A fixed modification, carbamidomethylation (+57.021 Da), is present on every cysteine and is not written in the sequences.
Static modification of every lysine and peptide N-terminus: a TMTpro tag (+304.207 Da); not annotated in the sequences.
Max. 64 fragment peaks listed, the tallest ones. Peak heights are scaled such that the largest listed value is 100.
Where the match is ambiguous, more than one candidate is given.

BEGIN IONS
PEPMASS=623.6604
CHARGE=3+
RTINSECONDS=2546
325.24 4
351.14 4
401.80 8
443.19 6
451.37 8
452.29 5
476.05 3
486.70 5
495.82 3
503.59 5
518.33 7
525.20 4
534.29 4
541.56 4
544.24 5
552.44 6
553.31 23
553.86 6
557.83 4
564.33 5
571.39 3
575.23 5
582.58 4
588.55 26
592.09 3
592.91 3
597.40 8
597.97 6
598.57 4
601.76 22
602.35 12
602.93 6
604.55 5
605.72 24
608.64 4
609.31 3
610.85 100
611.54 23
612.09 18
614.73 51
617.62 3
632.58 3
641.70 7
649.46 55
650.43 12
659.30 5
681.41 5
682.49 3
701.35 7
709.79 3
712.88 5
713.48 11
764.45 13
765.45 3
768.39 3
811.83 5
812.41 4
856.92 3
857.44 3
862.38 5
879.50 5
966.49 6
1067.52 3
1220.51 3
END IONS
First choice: MGAHTTSDDPTK
Match confidence: confident
Could also be: -
PTMs: only the fixed ones; Formula: C66[13C]14H131N17[15N]4O27S; Error: -0.1 ppm; Matched intensity: 45%; Cleavages seen: 9 of 11
Annotated peaks: 451.37 -> y1 | 552.44 -> y2 | 649.46 -> y3 | 764.45 -> y4 | 879.50 -> y5 | 966.49 -> y6 | 1067.52 -> y7 | 564.33 -> b3 | 701.35 -> b4 | 495.82 -> b7(2+) | 553.31 -> b8(2+) | 1220.51 -> b9 | 610.85 -> b9(2+) | 659.30 -> b10(2+) | 601.76 -> b9-H2O(2+) | 650.43 -> y3+i | 765.45 -> y4+i

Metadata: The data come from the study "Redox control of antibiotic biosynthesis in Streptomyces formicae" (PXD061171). The sample analysed here came from Streptomyces formicae. The sample: material: whole-cell biomass; medium: SFM agar; time: 5 days growth. Digested with trypsin. Instrument used: Orbitrap Eclipse. Fragmentation used: CID. Expect fragment mass errors of up to 0.5 m/z.